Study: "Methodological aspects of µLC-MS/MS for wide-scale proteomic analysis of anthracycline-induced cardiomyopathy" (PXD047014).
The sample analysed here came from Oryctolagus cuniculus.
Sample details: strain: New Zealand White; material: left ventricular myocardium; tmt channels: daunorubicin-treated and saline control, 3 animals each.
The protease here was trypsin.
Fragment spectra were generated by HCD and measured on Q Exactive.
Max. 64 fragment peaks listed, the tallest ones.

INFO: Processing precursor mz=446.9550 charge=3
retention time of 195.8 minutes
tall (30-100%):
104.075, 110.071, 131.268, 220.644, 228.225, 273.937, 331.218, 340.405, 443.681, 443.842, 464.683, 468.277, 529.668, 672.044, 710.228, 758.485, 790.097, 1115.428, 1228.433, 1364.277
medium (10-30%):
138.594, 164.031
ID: [TMT6plex]-THILLFLPR (probable)
Modifications: a TMT 6/10/11-plex tag on the N-terminus; Elemental formula: C62[13C]4H108N15[15N]O13; Calculated monoisotopic mass: 1337.8386 Da; Error: +3.4 ppm; Explained intensity: 24%; Backbone bonds with an ion: 3 of 8; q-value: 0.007; Source protein: Protein disulfide-isomerase (P4HB, P21195); Species: Oryctolagus cuniculus; Residues whose order the peaks leave open: L4-R9
Matched peaks:
mz,ion
758.485,y6
331.218,b1
468.277,b2
110.071,imm(H)